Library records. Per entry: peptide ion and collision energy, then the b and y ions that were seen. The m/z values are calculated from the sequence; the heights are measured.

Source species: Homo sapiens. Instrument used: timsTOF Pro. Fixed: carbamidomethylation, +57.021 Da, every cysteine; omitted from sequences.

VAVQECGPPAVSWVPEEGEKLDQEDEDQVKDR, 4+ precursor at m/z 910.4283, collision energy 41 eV
902.421 769 y15^2
938.440 999 b9
1031.464 529 y17^2
1075.515 509 b20^2

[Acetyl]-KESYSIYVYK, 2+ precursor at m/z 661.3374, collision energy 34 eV
300.155 329 b2
310.176 534 y2
409.245 999 y3
572.308 636 y4
637.283 250 b5
685.392 148 y5
750.367 477 b6
772.424 261 y6
913.430 340 b7
935.487 238 y7
1012.499 307 b8
1175.562 261 b9

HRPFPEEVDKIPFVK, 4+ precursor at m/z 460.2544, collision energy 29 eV
245.655 386 y4^2
246.181 277 y2
269.648 125 b4^2
294.167 414 b2
318.174 238 b5^2
382.696 238 b6^2
391.220 180 b3
393.250 180 y3
447.217 273 b7^2
490.302 999 y4
538.288 300 b4
554.265 82 b9^2
602.335 164 y10^2
603.386 144 y5
618.312 418 b10^2
674.854 183 b11^2
723.380 39 b12^2
764.384 285 b6
846.508 98 y7
893.426 211 b7
992.495 82 b8
1107.522 375 b9

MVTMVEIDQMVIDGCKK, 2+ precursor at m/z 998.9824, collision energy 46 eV
231.116 291 b2
275.208 999 y2
332.164 302 b3
463.204 853 b4
492.260 687 y4
562.273 500 b5
607.287 343 y5
691.315 645 b6
720.371 884 y6
804.399 937 b7
819.439 406 y7
919.426 375 b8
950.480 114 y8
1047.485 562 b9
1078.538 489 y9
1178.525 104 b10
1193.565 645 y10
1306.649 260 y11
1390.678 104 b12
1435.692 520 y12

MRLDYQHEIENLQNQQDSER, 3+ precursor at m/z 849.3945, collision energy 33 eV
472.724 470 b7^2
502.723 685 y8^2
506.221 127 y4
516.260 362 b4
537.245 891 b8^2
559.265 715 y9^2
593.787 215 b9^2
634.279 568 y5
658.309 833 b10^2
715.330 215 b11^2
737.350 362 y12^2
762.338 421 y6
771.872 245 b12^2
807.382 274 b6
835.901 999 b13^2
870.401 401 y14^2
876.381 500 y7
892.923 637 b14^2
1004.439 333 y8
1020.981 450 b16^2
1130.017 548 y18^2
1186.532 264 b19^2
1186.567 98 b9
1360.609 382 y11
1473.693 98 y12

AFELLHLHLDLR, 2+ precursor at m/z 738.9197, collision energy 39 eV
219.113 717 b2
288.203 733 y2
348.155 435 b3
403.230 330 y3
461.239 999 b4
516.314 177 y4
574.324 81 b5
653.373 491 y5
711.382 516 b6
766.457 274 y6
824.466 298 b7
903.516 193 y7
1016.600 411 y8
1129.684 177 y9
1189.636 89 b10
1258.727 395 y10

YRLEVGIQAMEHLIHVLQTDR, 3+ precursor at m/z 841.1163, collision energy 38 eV
434.735 276 y7^2
491.277 468 y8^2
515.788 584 b9^2
547.819 319 y9^2
562.298 319 b4
616.349 999 y10^2
632.336 733 y5
714.359 414 b12^2
731.405 691 y6
770.901 361 b13^2
827.443 414 b14^2
831.472 553 b7
868.464 404 y7
959.531 170 b8
981.548 106 y8
1094.632 340 y9

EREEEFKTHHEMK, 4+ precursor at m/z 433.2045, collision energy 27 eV
278.153 228 y2
407.196 761 y3
415.194 999 b3
455.732 465 y7^2
529.266 465 y8^2
544.236 99 b4
544.255 406 y4
593.787 712 y9^2
662.307 386 b10^2
673.279 722 b5
782.361 326 y6
820.347 396 b6

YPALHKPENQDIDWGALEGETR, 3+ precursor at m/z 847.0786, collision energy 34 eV
261.123 417 b2
276.167 539 y2
332.160 220 b3
445.245 511 b4
462.231 307 y4
509.751 216 y9^2
525.772 208 b9^2
567.265 39 y10^2
582.303 334 b5
589.801 208 b10^2
591.273 409 y5
623.807 260 y11^2
647.315 503 b11^2
681.320 232 y12^2
703.857 645 b12^2
704.357 999 y6
710.398 87 b6
745.350 212 y13^2
761.370 641 b13^2
775.394 279 y7
802.371 145 y14^2
832.416 665 y8
854.410 228 b14^2
882.921 283 b15^2
915.419 216 y16^2
918.439 39 b16^2
936.494 102 b8
974.981 205 b17^2
979.466 106 y17^2
1018.495 566 y9
1039.503 260 b18^2
1047.996 130 y18^2
1050.537 114 b9
1068.013 354 b19^2
1104.538 79 y19^2
1132.535 248 b20^2
1133.522 244 y10
1140.056 197 y20^2
1183.058 43 b21^2
1188.583 161 y21^2
1246.606 138 y11
1489.692 39 y13
1521.733 98 b13

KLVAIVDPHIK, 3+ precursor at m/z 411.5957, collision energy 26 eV
305.171 833 y5^2
341.255 699 b3
397.256 566 y3
412.292 999 b4
418.766 166 b8^2
494.309 916 y4
525.376 516 b5
609.336 500 y5
708.404 166 y6
739.471 816 b7